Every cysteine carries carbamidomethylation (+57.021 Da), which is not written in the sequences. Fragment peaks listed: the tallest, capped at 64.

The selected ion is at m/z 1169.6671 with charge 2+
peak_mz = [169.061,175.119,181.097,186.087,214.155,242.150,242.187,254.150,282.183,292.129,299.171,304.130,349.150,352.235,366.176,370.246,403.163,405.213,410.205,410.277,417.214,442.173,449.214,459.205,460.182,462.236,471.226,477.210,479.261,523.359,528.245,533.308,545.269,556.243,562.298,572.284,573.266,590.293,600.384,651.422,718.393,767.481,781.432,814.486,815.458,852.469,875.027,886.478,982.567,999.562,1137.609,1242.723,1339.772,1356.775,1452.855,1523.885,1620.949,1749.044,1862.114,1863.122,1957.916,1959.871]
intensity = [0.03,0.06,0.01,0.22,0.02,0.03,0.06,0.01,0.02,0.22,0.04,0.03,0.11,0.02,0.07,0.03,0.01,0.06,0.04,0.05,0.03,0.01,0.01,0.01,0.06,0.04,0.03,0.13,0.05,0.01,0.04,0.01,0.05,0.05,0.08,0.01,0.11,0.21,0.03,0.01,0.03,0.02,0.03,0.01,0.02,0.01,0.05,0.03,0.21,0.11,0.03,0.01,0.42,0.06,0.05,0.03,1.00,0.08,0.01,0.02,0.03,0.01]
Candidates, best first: {"GQYQLKPALPFIPGVEVAGVVR": 0.99}
Mass error: -0.5 ppm
Intensity explained: 84%
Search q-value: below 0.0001
Species: Myxococcus xanthus
Measured neutral mass: 2337.320 Da
Order not shown by the fragments: G1-Q2, F11-I12, P13-E16, V17-V21
Peak assignments: b2-NH3+ at 169.061, y1+ at 175.119, b2+ at 186.087, int(QL-CO) at 214.155, int(QL) at 242.150, int(LK) at 242.187, int(PGV) at 254.150, int(PAL) at 282.183, int(QY) at 292.129, b3+ at 349.150, int(QLK) at 370.246, int(YQL) at 405.213, int(LKPA) at 410.277, a4+ at 449.214, b4-NH3+ at 460.182, b4+ at 477.210, int(YQLK) at 533.308, a5+ at 562.298, b5-H2O+ at 572.284, b5-NH3+ at 573.266, b5+ at 590.293, y6+ at 600.384, b6+ at 718.393, y17++ at 875.027, b8+ at 886.478, y10+ at 982.567, b9+ at 999.562, y12+ at 1242.723, y13+ at 1339.772, b12+ at 1356.775, y14+ at 1452.855, y15+ at 1523.885, y16+ at 1620.949, y17+ at 1749.044, y18+ at 1862.114, y18+ isotope at 1863.122

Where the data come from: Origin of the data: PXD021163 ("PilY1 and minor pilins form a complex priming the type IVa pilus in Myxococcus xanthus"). The sample derives from Myxococcus xanthus DK 1622. Recorded for this sample: strain: DK1622 derivative. The digesting enzyme was trypsin. The instrument in this experiment was Q Exactive.